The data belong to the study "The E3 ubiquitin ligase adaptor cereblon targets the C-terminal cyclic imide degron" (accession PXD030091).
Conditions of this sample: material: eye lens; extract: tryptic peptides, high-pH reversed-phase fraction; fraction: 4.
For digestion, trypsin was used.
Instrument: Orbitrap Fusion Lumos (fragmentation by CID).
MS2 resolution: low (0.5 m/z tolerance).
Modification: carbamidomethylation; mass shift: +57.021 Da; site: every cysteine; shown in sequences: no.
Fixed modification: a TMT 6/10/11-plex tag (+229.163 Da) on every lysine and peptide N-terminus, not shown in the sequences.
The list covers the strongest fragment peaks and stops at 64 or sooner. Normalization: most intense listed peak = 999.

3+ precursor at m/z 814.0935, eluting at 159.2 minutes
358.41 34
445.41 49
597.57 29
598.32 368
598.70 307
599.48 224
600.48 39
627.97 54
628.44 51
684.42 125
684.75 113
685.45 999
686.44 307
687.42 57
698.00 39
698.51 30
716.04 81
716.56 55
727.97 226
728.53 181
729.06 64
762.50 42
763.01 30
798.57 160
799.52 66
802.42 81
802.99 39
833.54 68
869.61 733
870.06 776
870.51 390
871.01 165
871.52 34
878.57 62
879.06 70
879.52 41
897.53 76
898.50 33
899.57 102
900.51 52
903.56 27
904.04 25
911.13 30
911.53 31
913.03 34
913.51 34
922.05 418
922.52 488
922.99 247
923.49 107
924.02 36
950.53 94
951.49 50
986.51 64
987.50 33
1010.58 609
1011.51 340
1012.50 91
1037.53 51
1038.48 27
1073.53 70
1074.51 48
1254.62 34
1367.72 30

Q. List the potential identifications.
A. FEYDLLPFLSSTISPYYR, probability 0.99

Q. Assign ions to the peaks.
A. 598.32: y4, 685.45: y5, 798.57: y6, 899.57: y7, 986.51: y8, 1073.53: y9, 716.04: y12^2+, 897.53: b5, 1010.58: b6, 1254.62: b8, 1367.72: b9, 684.42: b9^2+, 727.97: b10^2+, 922.05: b14^2+, 762.50: b11-H2O^2+, 869.61: b13-H2O^2+ or a5, 686.44: y5 M+1, 799.52: y6 M+1, 898.50: b5 M+1, 900.51: y7 M+1, 987.50: y8 M+1, 1011.51: b6 M+1, 1074.51: y9 M+1

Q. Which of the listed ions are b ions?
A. b5, b6, b8, b9, b10 and b14.

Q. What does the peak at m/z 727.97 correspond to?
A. m/z 727.97 is identified as b10^2+, representing the first 10 residues (FEYDLLPFLS), charge 2+.

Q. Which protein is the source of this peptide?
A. Alpha-crystallin A chain (CRYAA, P02489, Homo sapiens), residues 32 to 49 (other genes whose proteins hold it: 1).